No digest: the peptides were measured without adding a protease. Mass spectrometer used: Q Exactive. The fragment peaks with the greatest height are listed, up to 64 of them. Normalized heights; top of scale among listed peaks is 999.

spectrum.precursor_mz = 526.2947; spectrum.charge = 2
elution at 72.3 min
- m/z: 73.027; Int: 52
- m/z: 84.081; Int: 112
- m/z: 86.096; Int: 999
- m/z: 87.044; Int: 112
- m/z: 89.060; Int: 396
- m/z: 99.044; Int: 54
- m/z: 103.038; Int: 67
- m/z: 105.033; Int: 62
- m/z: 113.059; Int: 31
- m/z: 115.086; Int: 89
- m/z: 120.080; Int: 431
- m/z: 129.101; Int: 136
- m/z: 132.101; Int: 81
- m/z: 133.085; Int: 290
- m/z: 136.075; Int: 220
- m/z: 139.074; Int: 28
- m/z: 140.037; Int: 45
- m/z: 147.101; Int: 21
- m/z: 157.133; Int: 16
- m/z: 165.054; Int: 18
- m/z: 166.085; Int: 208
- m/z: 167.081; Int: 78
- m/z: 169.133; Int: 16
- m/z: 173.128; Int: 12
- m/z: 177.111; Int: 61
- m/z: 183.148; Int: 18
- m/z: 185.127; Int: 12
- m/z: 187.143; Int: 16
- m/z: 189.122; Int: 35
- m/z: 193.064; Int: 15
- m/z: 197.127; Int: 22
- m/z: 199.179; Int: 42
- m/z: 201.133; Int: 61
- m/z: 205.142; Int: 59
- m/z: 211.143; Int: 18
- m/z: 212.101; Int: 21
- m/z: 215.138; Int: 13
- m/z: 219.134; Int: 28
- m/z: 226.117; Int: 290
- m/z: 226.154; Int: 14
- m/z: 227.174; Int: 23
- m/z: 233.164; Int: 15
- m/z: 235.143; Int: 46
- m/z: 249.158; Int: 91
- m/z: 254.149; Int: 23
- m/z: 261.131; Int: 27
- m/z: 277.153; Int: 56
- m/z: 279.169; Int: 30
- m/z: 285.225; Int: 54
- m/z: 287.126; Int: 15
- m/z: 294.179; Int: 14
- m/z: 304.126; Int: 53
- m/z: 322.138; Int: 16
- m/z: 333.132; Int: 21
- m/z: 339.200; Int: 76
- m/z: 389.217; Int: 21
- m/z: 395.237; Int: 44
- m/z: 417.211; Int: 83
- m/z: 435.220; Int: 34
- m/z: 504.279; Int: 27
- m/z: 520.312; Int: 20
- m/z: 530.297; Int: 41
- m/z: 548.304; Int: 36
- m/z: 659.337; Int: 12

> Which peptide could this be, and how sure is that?
1. LYGTIPQIF 0.99

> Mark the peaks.
| m/z | ion |
|---|---|
| 86.096 | L/I immonium |
| 120.080 | F immonium |
| 136.075 | Y immonium |
| 166.085 | y1 |
| 183.148 | IP-CO internal |
| 187.143 | TI-CO internal |
| 197.127 | TI-H2O internal |
| 211.143 | IP internal |
| 215.138 | TI internal |
| 226.117 | PQ internal |
| 249.158 | a2 |
| 277.153 | b2 |
| 279.169 | y2 |
| 304.126 | YGT-H2O internal |
| 322.138 | YGT internal |
| 339.200 | IPQ internal |
| 389.217 | y3-H2O |
| 417.211 | b4-H2O |
| 435.220 | b4 |
| 504.279 | y4 |
| 520.312 | a5 |
| 530.297 | b5-H2O |
| 548.304 | b5 |

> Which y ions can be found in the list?
y1, y2 and y4.